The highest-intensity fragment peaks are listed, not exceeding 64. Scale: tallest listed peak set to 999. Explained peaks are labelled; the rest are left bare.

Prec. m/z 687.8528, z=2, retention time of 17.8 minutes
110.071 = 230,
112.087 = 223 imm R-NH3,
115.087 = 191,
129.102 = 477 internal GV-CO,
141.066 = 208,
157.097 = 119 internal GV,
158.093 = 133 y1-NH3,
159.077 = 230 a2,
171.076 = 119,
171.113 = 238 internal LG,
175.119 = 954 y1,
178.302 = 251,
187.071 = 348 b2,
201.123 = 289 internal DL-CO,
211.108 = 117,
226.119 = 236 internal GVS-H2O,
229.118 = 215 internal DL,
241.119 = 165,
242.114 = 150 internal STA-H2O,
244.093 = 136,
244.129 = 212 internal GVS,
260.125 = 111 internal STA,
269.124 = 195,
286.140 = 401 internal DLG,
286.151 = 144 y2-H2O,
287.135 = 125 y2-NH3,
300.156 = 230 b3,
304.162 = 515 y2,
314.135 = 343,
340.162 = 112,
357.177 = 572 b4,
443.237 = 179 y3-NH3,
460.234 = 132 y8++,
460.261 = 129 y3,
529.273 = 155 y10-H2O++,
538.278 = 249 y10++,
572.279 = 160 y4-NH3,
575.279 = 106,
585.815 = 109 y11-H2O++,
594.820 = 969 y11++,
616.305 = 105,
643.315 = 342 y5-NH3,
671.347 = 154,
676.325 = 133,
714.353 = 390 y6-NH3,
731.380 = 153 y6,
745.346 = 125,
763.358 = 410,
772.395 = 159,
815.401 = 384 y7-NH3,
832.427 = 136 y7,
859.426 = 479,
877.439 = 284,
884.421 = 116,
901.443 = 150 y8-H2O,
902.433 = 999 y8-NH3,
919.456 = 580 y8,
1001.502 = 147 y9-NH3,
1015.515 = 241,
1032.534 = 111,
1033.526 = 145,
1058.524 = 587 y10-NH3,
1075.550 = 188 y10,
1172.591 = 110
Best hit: ADLGVSTAAERER - 99%
Mods: none
Molecular formula: C55H95N19O22
Monoisotopic mass: 1373.6899 Da
Mass error: +0.8 ppm
Backbone bonds with an ion: 9 of 12

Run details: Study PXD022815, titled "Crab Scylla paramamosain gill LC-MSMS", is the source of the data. The sample was taken from Scylla paramamosain. Peptides were produced with trypsin as the protease. Measured on Orbitrap Fusion Lumos (HCD).